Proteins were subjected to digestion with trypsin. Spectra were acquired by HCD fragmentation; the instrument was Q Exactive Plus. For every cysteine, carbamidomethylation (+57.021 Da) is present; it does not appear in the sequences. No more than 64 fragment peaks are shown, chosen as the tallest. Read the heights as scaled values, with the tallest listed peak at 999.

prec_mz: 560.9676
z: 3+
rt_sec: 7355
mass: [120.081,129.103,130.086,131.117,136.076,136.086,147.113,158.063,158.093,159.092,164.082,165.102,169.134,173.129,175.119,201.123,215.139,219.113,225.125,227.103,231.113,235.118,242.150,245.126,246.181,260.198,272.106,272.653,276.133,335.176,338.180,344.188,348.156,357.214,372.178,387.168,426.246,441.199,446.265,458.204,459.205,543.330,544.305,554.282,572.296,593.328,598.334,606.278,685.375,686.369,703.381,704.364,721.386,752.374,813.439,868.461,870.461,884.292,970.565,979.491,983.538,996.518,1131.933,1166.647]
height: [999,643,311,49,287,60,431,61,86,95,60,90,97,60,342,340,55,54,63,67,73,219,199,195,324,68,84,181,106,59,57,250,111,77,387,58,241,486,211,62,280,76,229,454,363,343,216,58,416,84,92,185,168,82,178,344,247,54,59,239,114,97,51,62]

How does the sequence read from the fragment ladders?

The neutral mass of the precursor (m/z 560.9676, 3+) is 1679.881 Da.

y series read C-terminus first; origin at water plus a proton (19.018):
y1 147.113: +128.095 = K
y2 246.181: +99.068 = V
y4 446.265: +200.084 = maybe A + E; order not shown
y5 593.328: +147.063 = F
y6 721.386: +128.058 = Q
y7 868.461: +147.075 = F
y8 996.518: +128.057 = Q
Final y -> MH+: 684.37 = an unread stretch

b ladder (N-terminus first), start = proton (1.007):
b1 164.082: +163.075 = a mass that would fit Y
b2 235.118: +71.036 = A
b3 372.178: +137.060 = H
b4 459.205: +87.027 = S
b5 572.296: +113.091 = L/I
b6 685.375: +113.079 = L/I
b7 813.439: +128.064 = Q

Combined: [163.075 Da]AHSLLQFQF[200.084 Da]VK. These steps give only the mass of each gap. Any L could be I.

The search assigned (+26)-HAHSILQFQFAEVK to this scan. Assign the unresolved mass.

163.075: (+26)-H, 163.075 by calculation
200.084: AE, 200.080 by calculation
The peptide's calculated mass is 1679.878 Da.

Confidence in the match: 90%
Annotation:
- 147.113: y1 +K
- 246.181: y2 +V
- 446.265: y4 +AE
- 593.328: y5 +F
- 721.386: y6 +Q
- 868.461: y7 +F
- 996.518: y8 +Q
- 164.082: b1 +(+26)-H
- 235.118: b2 +A
- 372.178: b3 +H
- 459.205: b4 +S
- 572.296: b5 +I
- 685.375: b6 +L
- 813.439: b7 +Q
- 129.103: y1-H2O
- 130.086: y1-NH3
- 357.214: y3-H2O
- 703.381: y6-H2O
- 704.364: y6-NH3
- 979.491: y8-NH3
- 441.199: b4-H2O
- 554.282: b5-H2O
- 136.086: a1
- 344.188: a3
- 173.129: internal SI-CO
- 201.123: internal SI
- 219.113: internal FA
- 242.150: internal LQ
- 276.133: internal QF
- 338.180: internal HSI
- 348.156: internal FAE
- 120.081: F immonium